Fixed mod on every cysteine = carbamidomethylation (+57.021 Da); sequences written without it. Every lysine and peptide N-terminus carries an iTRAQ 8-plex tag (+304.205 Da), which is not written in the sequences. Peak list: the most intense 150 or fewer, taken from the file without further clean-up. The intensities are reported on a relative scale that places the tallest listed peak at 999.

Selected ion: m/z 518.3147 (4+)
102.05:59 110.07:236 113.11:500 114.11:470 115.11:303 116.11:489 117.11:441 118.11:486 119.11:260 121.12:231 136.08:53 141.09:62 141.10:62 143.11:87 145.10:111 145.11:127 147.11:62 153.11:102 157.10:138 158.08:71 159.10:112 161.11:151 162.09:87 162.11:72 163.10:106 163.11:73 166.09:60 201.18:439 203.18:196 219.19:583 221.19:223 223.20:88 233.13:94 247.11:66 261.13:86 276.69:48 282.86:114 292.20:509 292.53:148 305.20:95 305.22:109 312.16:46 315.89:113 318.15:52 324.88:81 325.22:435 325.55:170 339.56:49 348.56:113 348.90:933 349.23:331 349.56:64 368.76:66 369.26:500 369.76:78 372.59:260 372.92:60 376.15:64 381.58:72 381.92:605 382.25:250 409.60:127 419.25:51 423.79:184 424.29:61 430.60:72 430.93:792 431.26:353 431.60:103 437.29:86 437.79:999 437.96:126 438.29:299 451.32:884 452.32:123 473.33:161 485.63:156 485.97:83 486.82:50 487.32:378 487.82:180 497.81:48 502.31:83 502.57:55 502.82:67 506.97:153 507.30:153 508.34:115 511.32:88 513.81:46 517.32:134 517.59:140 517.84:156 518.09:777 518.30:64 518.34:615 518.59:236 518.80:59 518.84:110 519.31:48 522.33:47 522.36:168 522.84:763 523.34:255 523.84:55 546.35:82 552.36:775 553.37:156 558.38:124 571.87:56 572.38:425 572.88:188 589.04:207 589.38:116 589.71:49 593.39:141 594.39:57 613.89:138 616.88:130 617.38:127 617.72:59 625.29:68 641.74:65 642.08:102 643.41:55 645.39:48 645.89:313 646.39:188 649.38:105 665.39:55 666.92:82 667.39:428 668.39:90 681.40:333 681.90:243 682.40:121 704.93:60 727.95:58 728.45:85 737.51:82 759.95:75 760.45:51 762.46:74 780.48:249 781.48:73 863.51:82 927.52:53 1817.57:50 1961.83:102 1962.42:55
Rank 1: KHVAVM[Oxidation]LDTK, secure
PTMs: oxidation on M6
Chemical formula: C71[13C]21H160N23[15N]3O24S
Monoisotopic mass: 2069.2435 Da
Precursor mass error: -6.7 ppm
Order not shown by the fragments: none
Labelled peaks: imm(H) = 110.07, tag reporter = 113.11, tag reporter = 114.11, tag reporter = 115.11, tag reporter = 116.11, tag reporter = 117.11, tag reporter = 118.11, tag reporter = 119.11, tag reporter = 121.12, int. M[Oxidation]L-CO = 233.13, int. VM[Oxidation] = 247.11, int. M[Oxidation]L = 261.13, y2++ = 276.69, b2+++ = 292.20, b2+++ M+1 = 292.53, tag ion = 305.22, int. AVM[Oxidation] = 318.15, b3+++ = 325.22, b3+++ M+1 = 325.55, b4+++ = 348.90, b4+++ M+1 = 349.23, b4+++ M+2 = 349.56, b1++ = 369.26, b1++ M+1 = 369.76, int. M[Oxidation]LD = 376.15, b5+++ = 381.92, b5+++ M+1 = 382.25, b6+++ = 430.93, b6+++ M+1 = 431.26, b6+++ M+2 = 431.60, b2++ = 437.79, b2++ M+1 = 438.29, y1 = 451.32, y1 M+1 = 452.32, b3++ = 487.32, b3++ M+1 = 487.82, prec-CH4SO++++ = 502.31, prec-CH4SO++++ M+1 = 502.57, prec-CH4SO++++ M+2 = 502.82, b8+++ = 506.97, b8+++ M+1 = 507.30, prec-H2O++++ = 513.81, b4++ = 522.84, b4++ M+1 = 523.34, b4++ M+2 = 523.84, y2 = 552.36, y2 M+1 = 553.37, b5++ = 572.38, b5++ M+1 = 572.88, b6++ = 645.89, b6++ M+1 = 646.39, y3-H2O = 649.38, y3 = 667.39, y3 M+1 = 668.39, b1 = 737.51, b8++ = 759.95, b8++ M+1 = 760.45, y4-H2O = 762.46, y4 = 780.48, y4 M+1 = 781.48, y5-CH4SO = 863.51, y5 = 927.52

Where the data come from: The sample analysed here came from Phaeodactylum tricornutum. The sample: material: cells; fraction: fraction 1. Acquired on LTQ Orbitrap Velos.